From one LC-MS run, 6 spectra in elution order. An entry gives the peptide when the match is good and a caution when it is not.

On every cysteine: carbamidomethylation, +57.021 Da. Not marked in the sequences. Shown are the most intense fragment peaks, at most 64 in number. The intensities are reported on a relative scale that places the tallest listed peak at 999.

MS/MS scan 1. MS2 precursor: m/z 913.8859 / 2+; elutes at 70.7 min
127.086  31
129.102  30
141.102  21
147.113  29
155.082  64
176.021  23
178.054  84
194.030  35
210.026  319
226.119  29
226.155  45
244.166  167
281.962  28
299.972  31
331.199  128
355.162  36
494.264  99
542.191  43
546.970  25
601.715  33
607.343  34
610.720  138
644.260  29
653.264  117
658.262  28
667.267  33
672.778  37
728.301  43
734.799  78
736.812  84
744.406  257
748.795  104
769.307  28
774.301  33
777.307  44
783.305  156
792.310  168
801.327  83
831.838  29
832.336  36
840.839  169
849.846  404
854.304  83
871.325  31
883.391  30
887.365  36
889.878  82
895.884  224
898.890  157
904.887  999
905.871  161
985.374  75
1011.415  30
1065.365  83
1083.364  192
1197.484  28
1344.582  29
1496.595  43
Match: GPAEQFGENDHIYSPK and a calcium ion in place of two protons (+37.947 Da), position not fixed by the fragments [0.90]
Marked peaks: 127.086 a2; 129.102 y1-H2O; 147.113 y1; 155.082 b2; 226.119 b3; 226.155 y2-H2O; 244.166 y2; 331.199 y3; 355.162 b4; 494.264 y4; 601.715 b11-H2O²⁺; 607.343 y5; 610.720 b11²⁺; 658.262 b12-H2O²⁺; 667.267 b12²⁺; 672.778 y11²⁺; 728.301 y12-NH3²⁺; 736.812 y12²⁺; 744.406 y6; 748.795 b13²⁺; 783.305 b14-H2O²⁺; 792.310 b14²⁺; 801.327 y13²⁺; 831.838 b15-H2O²⁺; 832.336 b15-H2O²⁺ 13C; 840.839 b15²⁺; 904.887 p-H2O²⁺; 1011.415 y8; 1065.365 b10-H2O; 1083.364 b10; 1197.484 y10; 1496.595 b13

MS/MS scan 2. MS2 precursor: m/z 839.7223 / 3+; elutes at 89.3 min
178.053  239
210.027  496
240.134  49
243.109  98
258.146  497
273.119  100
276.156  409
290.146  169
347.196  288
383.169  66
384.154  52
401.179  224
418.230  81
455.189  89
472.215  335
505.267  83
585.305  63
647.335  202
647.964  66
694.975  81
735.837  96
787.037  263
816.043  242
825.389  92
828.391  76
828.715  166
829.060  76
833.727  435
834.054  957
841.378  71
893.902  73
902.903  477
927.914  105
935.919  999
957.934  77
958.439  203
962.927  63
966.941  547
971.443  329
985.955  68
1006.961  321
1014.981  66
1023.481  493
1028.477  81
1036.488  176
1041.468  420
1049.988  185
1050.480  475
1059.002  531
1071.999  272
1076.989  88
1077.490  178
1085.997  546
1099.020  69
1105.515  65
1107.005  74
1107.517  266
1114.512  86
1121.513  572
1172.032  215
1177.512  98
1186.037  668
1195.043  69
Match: ASNQAIQGVYAAGLGSGATDAASAAEK with a calcium ion in place of two protons (+37.947 Da); the site is not settled [0.40]
Marked peaks: 243.109 internal-NQ; 258.146 y2-H2O; 273.119 b3; 276.156 y2; 347.196 y3; 383.169 b4-H2O; 384.154 b4-NH3; 401.179 b4; 418.230 y4; 455.189 b5-NH3; 472.215 b5; 505.267 y5; 585.305 b6; 647.335 y7; 787.037 y25³⁺; 816.043 y26³⁺; 833.727 p-H2O³⁺; 834.054 p-NH3³⁺; 893.902 y20-H2O²⁺; 902.903 y20²⁺; 957.934 y21-H2O²⁺; 958.439 y21-NH3²⁺; 966.941 y21²⁺; 1014.981 y22-NH3²⁺; 1023.481 y22²⁺; 1049.988 y23-H2O²⁺; 1050.480 y23-NH3²⁺; 1059.002 y23²⁺; 1114.512 y24-NH3²⁺

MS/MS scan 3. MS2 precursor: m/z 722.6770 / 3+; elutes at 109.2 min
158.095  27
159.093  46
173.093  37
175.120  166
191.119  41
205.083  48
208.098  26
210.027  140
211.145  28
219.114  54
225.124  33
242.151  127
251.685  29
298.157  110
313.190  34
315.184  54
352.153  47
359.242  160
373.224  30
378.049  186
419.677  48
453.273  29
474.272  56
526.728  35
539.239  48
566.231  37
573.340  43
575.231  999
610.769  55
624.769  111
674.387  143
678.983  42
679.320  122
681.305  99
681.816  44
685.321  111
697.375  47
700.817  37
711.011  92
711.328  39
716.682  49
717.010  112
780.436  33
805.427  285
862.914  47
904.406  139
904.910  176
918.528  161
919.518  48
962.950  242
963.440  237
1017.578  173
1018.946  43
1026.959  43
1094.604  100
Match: IQAEGQNSPADVIMTVDIAR and a calcium ion in place of two protons (+37.947 Da), position not fixed by the fragments [0.90]
Marked peaks: 158.095 y1-NH3; 175.120 y1; 225.124 b2-NH3; 242.151 b2; 313.190 b3; 359.242 y3; 474.272 y4; 573.340 y5; 674.387 y6; 716.682 p-H2O³⁺; 717.010 p-NH3³⁺; 805.427 y7; 862.914 y16²⁺; 918.528 y8; 962.950 y18²⁺; 1017.578 y9

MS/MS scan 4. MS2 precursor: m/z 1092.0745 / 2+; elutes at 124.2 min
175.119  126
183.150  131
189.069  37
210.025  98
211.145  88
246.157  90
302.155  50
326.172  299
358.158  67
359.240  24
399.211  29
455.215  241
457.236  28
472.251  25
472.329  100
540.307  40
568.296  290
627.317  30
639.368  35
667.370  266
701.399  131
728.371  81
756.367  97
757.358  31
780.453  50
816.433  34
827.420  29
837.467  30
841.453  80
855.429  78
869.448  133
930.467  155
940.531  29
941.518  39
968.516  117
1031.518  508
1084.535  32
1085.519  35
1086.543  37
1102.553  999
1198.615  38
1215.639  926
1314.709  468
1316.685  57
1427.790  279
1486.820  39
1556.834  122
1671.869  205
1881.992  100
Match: MGLPIDQ(deam)LVIATNDNDILAR [0.99]
Marked peaks: 175.119 y1; 183.150 internal-LP-CO; 189.069 b2; 211.145 internal-LP; 246.157 y2; 302.155 b3; 326.172 internal-PID; 359.240 y3; 399.211 b4; 455.215 internal-PIDQ(deam); 472.329 y4; 568.296 internal-PIDQ(deam)L; 627.317 b6; 667.370 internal-PIDQ(deam)LV; 701.399 y6; 728.371 a7; 756.367 b7; 816.433 y7; 827.420 y15-H2O²⁺; 841.453 a8; 869.448 b8; 930.467 y8; 968.516 b9; 1031.518 y9; 1084.535 y10-H2O; 1085.519 y10-NH3; 1102.553 y10; 1198.615 y11-NH3; 1215.639 y11; 1314.709 y12; 1427.790 y13; 1556.834 y14; 1671.869 y15; 1881.992 y17

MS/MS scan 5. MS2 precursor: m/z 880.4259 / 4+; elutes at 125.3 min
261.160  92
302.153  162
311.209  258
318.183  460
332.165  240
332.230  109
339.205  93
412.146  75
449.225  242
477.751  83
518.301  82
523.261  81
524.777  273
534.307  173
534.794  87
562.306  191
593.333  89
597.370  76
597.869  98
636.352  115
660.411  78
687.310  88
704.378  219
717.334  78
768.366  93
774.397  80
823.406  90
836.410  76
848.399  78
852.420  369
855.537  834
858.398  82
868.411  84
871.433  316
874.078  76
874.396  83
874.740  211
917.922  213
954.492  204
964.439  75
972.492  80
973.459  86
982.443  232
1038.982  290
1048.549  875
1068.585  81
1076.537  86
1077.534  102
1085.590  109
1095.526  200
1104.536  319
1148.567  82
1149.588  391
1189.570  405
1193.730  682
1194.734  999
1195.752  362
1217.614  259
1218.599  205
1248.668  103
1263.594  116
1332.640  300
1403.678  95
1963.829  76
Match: AIM(ox)PEELAGFEQCFLSGTAAEVTPVSEIGQYR as its M+2 isotope [0.90]
Marked peaks: 332.165 b3; 449.225 y3-NH3; 523.261 y4; 524.777 y9²⁺; 636.352 y5; 687.310 b6; 852.420 y7; 871.433 b8; 1048.549 y9; 1148.567 y21-NH3²⁺; 1149.588 y10; 1248.668 y11; 1332.640 b12

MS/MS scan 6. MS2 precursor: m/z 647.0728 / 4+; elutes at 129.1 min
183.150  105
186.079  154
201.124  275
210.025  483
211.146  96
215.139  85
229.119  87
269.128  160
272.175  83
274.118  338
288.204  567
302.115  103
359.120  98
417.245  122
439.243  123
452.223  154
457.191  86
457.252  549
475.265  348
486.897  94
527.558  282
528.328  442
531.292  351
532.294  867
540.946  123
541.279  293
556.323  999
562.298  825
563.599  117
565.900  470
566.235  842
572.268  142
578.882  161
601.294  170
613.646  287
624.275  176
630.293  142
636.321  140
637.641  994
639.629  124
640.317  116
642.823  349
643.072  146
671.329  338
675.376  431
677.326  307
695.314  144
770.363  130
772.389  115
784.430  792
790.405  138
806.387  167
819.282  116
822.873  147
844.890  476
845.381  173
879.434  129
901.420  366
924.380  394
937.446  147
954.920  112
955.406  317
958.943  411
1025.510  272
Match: RGGVSVIDLTELCPIFDISGTAAR and a calcium ion in place of two protons (+37.947 Da), position not fixed by the fragments [0.40]
Marked peaks: 439.243 b5-H2O; 457.252 b5; 475.265 y5; 528.328 a6; 556.323 b6; 562.298 y6; 642.823 p-NH3⁴⁺; 643.072 p-NH3⁴⁺ 13C; 675.376 y7; 772.389 y8-H2O; 784.430 b8; 790.405 y8; 844.890 y15²⁺; 901.420 y16²⁺; 958.943 y17²⁺

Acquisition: Peptides were generated by digestion with trypsin. The spectra were recorded on Q Exactive.